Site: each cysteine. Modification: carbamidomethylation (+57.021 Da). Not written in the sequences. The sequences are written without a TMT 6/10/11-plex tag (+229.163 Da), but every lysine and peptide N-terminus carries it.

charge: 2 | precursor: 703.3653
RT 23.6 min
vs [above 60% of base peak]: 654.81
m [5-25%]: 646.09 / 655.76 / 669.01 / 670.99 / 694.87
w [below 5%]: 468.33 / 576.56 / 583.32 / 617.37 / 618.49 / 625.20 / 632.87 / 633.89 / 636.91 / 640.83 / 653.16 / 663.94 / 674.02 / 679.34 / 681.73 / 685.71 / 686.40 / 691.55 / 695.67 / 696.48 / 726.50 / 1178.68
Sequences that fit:
- HTPGS(ph)PSGK | fair, 75%
- HTPGSPS(ph)GK | speculative, 10%
Species: Mus musculus
Ions assigned under the best match: {"precursor-H3PO4++": 654.81, "b(5)-H3PO4": 691.55, "y(4)": 617.37, "y(5)-H3PO4": 686.40}

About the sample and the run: Taxon: Mus musculus. The study asks how striatal RasGRP1 contributes to L-DOPA-induced dyskinesia in a 6-hydroxydopamine lesioned mouse model of Parkinson disease. Striatum from wild type and RasGRP1 knockout mice treated with L-DOPA was analysed by TMT-labelled phosphoproteomics, with both genotypes multiplexed in each plex. The protease used was trypsin. The spectra come from Orbitrap Fusion, and fragmentation was by CID. Low-resolution MS/MS; allow 0.5 m/z on fragment masses.